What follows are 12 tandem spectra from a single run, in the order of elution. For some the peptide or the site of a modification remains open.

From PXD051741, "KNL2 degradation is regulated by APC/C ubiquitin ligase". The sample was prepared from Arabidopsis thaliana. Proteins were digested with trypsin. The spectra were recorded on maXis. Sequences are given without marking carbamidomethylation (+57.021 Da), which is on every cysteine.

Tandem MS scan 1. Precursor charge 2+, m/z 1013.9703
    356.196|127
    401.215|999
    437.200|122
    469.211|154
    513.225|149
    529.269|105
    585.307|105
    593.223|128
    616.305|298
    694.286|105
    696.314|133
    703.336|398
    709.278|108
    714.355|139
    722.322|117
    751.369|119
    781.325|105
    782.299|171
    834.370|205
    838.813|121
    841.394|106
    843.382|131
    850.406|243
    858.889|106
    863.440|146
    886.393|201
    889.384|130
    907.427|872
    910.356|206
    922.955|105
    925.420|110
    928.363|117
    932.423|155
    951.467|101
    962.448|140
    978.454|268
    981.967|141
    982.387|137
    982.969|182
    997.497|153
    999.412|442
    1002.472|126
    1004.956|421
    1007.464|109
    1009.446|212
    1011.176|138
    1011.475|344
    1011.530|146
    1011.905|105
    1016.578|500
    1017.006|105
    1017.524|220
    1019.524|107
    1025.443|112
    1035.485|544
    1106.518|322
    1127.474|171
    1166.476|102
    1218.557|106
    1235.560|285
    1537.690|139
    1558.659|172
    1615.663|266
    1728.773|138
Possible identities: {"NALGIDEPDAAAM[Oxidation]HMEIGR": "more likely than not, 65%", "NALGIDEPDAAAMHM[Oxidation]EIGR": "less likely, 25%"}
The doubt is over which residue is modified.
Labelled peaks for the leading candidate: 907.427 (b9-H2O), 1004.956 (prec-H2O++), 978.454 (b10-H2O), 1558.659 (y14), 981.967 (prec-CH4SO++), 1728.773 (y16), 696.314 (b7-NH3), 889.384 (b17-H2O++), 356.196 (b4), 722.322 (y13++), 925.420 (b9)

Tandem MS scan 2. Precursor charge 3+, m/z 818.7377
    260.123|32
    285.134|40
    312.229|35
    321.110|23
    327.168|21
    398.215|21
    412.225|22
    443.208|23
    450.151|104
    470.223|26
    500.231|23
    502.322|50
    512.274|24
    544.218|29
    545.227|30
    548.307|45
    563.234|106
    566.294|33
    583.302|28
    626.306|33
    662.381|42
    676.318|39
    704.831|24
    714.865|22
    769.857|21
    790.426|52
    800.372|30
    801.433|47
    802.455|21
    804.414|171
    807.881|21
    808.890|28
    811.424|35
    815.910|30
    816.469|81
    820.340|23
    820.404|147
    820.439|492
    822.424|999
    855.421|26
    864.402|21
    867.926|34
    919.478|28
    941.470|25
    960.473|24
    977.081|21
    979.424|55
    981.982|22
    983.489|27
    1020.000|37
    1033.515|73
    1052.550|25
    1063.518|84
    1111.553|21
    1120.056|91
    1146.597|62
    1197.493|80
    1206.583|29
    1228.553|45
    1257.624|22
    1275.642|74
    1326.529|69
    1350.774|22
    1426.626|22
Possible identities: {"SQISSLEEEKNQVNEIYQSTK": "highly likely, 90%"}
Elemental formula: C103H168N28O41
Intensity explained: 8%
Stretches of unproven order: S1-Q2, S5-E7, E8-I16, Y17-K21
Labelled peaks: 1120.056 (y19++), 1063.518 (y18++), 1228.553 (b11-NH3), 1020.000 (y17++), 626.306 (y5), 855.421 (y14++), 1111.553 (y19-NH3++)

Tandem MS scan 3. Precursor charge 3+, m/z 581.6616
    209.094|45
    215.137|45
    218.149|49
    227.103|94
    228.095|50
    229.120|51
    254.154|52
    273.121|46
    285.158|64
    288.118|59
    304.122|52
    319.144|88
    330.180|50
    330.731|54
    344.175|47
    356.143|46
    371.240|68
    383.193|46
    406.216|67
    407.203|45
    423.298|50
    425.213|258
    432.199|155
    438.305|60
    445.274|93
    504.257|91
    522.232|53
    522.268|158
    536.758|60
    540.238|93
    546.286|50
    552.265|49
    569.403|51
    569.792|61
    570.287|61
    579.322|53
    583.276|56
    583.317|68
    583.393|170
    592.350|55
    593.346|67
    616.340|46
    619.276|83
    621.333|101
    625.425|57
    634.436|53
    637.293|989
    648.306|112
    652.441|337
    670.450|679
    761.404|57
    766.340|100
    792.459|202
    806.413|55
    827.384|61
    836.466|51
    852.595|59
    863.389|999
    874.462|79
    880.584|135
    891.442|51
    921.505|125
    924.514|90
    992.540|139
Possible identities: {"KLLLTTPLPEPDSYR": "almost certain, 99%"}
Elemental formula: C80H131N19O24
Intensity explained: 55%
Stretches of unproven order: K1-T5, P7-L8, S13-R15
Labelled peaks: 863.389 (y7), 637.293 (y5), 670.450 (b6), 652.441 (b6-H2O), 425.213 (y3), 432.199 (y7++), 880.584 (b8), 766.340 (y6), 227.103 (internal PE), 540.238 (y4), 852.595 (a8), 522.232 (y4-H2O), 569.403 (b5), 407.203 (y3-H2O), 215.137 (internal LT), 209.094 (internal PE-H2O)

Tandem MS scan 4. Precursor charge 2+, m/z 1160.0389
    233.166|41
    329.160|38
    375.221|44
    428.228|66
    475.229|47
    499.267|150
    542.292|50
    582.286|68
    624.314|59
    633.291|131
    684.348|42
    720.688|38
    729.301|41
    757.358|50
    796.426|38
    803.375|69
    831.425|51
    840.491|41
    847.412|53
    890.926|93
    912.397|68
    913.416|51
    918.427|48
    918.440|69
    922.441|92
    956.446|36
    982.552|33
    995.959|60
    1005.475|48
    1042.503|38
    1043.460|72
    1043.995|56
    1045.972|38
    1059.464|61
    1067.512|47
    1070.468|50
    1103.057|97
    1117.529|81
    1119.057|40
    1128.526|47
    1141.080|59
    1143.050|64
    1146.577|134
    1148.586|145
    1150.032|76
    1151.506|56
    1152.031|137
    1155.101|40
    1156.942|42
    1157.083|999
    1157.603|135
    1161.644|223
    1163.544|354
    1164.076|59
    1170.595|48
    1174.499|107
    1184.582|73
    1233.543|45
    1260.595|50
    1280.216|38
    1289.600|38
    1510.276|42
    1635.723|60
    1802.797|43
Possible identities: {"AAWVAGQYANIDFSDQSNFSK": "almost certain, 99%"}
Elemental formula: C104H147N27O34
Intensity explained: 17%
Stretches of unproven order: A1-W3, G6-Q7, N10-I11, S14-Q16, S17-K21
Labelled peaks: 499.267 (b5), 1174.499 (y10), 918.440 (b9), 582.286 (y5), 912.397 (y8), 428.228 (b4), 1059.464 (y9), 1635.723 (y14), 995.959 (y18++), 847.412 (b8), 1260.595 (b12), 1802.797 (y16-H2O), 684.348 (b7), 329.160 (b3)

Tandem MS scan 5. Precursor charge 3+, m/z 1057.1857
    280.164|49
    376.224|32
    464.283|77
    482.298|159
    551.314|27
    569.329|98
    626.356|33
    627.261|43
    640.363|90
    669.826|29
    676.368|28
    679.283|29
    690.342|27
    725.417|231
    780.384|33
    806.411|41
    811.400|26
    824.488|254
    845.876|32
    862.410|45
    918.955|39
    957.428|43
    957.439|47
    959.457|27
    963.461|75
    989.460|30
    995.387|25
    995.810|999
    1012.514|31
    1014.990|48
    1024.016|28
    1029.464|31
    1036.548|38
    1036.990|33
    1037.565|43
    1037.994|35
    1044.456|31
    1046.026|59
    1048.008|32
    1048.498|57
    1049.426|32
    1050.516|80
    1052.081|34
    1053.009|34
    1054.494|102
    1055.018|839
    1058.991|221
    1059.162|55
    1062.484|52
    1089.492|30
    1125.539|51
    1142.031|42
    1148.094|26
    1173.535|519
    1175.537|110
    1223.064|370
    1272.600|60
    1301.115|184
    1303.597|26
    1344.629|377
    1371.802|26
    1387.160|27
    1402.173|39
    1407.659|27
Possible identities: {"IAPSISGVVPASNDDDSM[Oxidation]ESM[Oxidation]GIHGLLSPLK": "about even, 60%", "anything else": "about even, 40%"}
Labelled peaks: 995.810 (y29+++), 1173.535 (y22++), 1344.629 (y26++), 1223.064 (y23++), 824.488 (b9), 725.417 (b8), 1301.115 (y25++), 482.298 (b5), 569.329 (b6), 464.283 (b5-H2O), 963.461 (y28+++), 1272.600 (y24++), 626.356 (b7), 1089.492 (y20++), 551.314 (b6-H2O)

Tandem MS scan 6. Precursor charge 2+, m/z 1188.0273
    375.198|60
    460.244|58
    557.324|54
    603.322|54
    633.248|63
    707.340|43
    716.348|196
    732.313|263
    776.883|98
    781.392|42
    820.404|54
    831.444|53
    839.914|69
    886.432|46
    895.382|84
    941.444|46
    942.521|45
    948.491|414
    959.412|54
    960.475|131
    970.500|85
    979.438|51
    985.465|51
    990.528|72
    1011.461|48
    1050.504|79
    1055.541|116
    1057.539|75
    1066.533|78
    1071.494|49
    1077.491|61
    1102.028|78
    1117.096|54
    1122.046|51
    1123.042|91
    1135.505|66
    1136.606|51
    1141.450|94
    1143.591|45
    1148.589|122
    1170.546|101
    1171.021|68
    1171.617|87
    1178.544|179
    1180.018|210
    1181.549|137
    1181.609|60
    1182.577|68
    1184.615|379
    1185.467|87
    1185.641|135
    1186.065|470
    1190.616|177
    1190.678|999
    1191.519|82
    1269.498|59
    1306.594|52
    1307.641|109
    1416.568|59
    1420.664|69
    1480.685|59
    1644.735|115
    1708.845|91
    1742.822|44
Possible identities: {"SDQSSQVYDMQFELNEVEAR": "highly likely, 90%"}
Elemental formula: C99H151N27O39S
Intensity explained: 13%
Stretches of unproven order: S1-S4, S5-Q6, D9-M10, E13-N15, E16-V17, E18-R20
Labelled peaks: 732.313 (b7), 1141.450 (b10), 895.382 (b8), 1135.505 (y19-H2O++), 633.248 (b6), 375.198 (y3), 1269.498 (b11), 1416.568 (b12), 1480.685 (y12), 603.322 (y5), 979.438 (y16++), 1742.822 (y14)

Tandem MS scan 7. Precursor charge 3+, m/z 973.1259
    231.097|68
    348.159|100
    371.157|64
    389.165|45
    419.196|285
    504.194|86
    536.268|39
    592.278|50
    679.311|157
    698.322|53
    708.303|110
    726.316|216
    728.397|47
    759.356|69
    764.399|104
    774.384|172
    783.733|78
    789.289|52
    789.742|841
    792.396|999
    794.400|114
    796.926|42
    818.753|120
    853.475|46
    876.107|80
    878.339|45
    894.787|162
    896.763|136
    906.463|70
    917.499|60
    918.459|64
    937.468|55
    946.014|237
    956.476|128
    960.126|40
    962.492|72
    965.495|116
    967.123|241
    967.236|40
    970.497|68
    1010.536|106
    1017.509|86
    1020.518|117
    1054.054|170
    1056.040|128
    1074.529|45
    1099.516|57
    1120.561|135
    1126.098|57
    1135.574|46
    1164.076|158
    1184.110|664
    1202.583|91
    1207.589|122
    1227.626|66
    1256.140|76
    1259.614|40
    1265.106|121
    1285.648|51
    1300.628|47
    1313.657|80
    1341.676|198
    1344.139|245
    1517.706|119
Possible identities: {"TESADSSEADIEQEHVDGAFVETILPK": "highly likely, 90%"}
Elemental formula: C124H193N31O50
Intensity explained: 20%
Stretches of unproven order: T1-E2, D10-I11, E12-K27
Labelled peaks: 1344.139 (y25++), 967.123 (prec-H2O+++), 1164.076 (y21++), 1120.561 (y20++), 1056.040 (y19++), 1207.589 (y22++), 1265.106 (y23++), 1020.518 (y18++), 504.194 (b5), 906.463 (y16++), 231.097 (b2), 371.157 (b4-H2O), 789.289 (b8-H2O), 1300.628 (y24++), 878.339 (b9), 389.165 (b4)
Further peaks fit a co-eluting peptide: SLM[Oxidation]APYLPQGGAGGGGSPYSEGGALYALGLIHANHGEGIK/4 at m/z 971.73, with 348.159 (b3), 419.196 (b4), 679.311 (b6), 792.396 (b7), 1017.509 (b9), 1074.529 (b10), 1202.583 (b12), 1259.614 (b13), 1517.706 (b17)

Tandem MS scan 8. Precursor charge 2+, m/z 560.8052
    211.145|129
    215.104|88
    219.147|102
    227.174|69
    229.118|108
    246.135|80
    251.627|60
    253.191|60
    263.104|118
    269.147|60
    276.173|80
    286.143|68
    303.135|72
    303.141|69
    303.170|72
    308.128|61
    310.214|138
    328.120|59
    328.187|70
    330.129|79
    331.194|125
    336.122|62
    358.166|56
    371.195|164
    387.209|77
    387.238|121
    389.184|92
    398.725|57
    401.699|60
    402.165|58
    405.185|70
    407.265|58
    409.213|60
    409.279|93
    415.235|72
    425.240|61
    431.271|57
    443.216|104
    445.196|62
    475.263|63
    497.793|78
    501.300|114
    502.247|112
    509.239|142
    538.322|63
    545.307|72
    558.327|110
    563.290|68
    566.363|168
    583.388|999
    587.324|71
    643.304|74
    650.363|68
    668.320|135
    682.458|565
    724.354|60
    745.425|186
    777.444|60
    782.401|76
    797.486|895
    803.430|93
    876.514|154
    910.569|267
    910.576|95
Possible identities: {"FDIPFGISPK": "highly likely, 90%"}
Elemental formula: C55H81N11O14
Intensity explained: 7%
Stretches of unproven order: F1-D2, P4-F5, G6-I7, S8-K10
Labelled peaks: 745.425 (y7), 331.194 (y3), 263.104 (b2), 501.300 (y5)

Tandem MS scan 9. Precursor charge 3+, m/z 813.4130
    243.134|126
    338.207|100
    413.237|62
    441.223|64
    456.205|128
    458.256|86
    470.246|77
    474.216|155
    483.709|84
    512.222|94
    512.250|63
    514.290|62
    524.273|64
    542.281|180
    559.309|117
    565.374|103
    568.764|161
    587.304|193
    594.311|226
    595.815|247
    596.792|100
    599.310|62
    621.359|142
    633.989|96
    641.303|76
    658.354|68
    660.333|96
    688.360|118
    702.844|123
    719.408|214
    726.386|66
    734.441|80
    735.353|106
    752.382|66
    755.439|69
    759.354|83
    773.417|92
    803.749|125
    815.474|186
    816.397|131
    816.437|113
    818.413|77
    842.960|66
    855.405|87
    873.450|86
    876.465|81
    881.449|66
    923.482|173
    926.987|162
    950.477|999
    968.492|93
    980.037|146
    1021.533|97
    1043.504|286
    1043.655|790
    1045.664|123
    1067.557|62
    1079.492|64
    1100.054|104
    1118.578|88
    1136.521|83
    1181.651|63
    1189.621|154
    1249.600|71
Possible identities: {"GIPDQHSCGALIPAVDISDVFAR": "highly likely, 90%"}
Elemental formula: C106H168N30O34S
Intensity explained: 10%
Stretches of unproven order: G1-S7, C8-A10, P13-A14, V15-D16, I17-R23
Labelled peaks: 568.764 (b11++), 1189.621 (y11), 816.397 (b16++), 735.353 (b7), 1021.533 (y9), 512.222 (b10++), 1136.521 (b11), 1249.600 (b12)
Further peaks fit a co-eluting peptide: ELLGEPDLASYSVVIVDEAHER/3 at m/z 814.41, with 243.134 (b2), 441.223 (y3), 542.281 (b5), 641.303 (y5), 1067.557 (y9)

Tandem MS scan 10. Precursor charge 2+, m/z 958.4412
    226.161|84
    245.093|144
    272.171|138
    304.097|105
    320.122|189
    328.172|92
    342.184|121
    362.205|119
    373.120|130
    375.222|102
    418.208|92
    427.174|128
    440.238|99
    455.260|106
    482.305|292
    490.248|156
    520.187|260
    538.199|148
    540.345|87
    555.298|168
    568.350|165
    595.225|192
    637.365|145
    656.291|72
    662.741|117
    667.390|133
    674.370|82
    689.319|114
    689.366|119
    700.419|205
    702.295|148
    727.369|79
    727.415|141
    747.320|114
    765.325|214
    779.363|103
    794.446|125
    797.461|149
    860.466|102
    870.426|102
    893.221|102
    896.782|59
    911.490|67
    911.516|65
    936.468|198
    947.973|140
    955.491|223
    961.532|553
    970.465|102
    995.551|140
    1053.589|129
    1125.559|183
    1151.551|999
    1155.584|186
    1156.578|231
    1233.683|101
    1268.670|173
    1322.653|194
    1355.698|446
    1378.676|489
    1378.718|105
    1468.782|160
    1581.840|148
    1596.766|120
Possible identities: {"DGFSMGGISQDFLADDIK": "highly likely, 90%"}
Elemental formula: C83H126N20O30S
Intensity explained: 31%
Protein: Regulator of nonsense transcripts 1 homolog (UPF1, Q9FJR0)
Location: 1096-1113
Stretches of unproven order: D1-F3, S4-M5, G7-I8, S9-Q10, D11-F12, L13-A14, D16-K18
Labelled peaks: 1151.551 (y10), 1378.676 (y13), 520.187 (b5-H2O), 765.325 (b8), 936.468 (y8), 595.225 (b6), 320.122 (b3), 490.248 (y4), 538.199 (b5), 1596.766 (y15), 747.320 (b8-H2O), 375.222 (y3), 674.370 (y6)

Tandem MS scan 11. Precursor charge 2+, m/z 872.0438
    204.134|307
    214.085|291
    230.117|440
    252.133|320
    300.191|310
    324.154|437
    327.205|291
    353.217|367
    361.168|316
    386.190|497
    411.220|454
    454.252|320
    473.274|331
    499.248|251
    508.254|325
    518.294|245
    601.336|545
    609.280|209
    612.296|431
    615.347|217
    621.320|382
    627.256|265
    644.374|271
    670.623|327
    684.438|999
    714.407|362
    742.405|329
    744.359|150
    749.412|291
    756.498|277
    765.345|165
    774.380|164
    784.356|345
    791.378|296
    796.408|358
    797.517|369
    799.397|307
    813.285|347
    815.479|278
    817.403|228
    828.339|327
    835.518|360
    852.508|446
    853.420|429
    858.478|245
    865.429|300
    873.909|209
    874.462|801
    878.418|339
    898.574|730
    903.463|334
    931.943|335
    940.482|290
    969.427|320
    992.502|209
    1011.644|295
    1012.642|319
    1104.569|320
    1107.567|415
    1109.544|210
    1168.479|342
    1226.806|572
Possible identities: {"VASFITLLTLPISVLR": "highly likely, 90%"}
Elemental formula: C83H143N19O21
Intensity explained: 18%
Stretches of unproven order: V1-I5, T6-L7, P11-R16
Labelled peaks: 684.438 (y6), 898.574 (y8), 601.336 (b6-H2O), 797.517 (y7), 714.407 (b7-H2O), 1012.642 (y9 M+1), 1011.644 (y9), 518.294 (b5)

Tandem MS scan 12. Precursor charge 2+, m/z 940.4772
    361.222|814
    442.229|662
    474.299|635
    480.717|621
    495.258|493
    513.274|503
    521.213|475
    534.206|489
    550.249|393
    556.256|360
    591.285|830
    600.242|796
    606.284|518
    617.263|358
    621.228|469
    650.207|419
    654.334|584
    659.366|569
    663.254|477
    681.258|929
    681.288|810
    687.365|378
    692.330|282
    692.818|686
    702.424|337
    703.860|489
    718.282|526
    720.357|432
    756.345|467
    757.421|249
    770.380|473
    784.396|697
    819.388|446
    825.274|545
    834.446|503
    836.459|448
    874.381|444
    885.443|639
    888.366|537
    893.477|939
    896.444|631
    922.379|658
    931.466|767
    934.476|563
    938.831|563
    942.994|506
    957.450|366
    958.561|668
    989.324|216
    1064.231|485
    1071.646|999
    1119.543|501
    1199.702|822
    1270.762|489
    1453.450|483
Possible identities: {"SEDMFAQIEEIIISVR": "highly likely, 90%"}
Elemental formula: C82H134N20O28S
Intensity explained: 16%
Stretches of unproven order: S1-A6, E9-I13, S14-R16
Labelled peaks: 1071.646 (y9), 681.258 (b6), 1199.702 (y10), 361.222 (y3), 958.561 (y8), 442.229 (internal AQIE)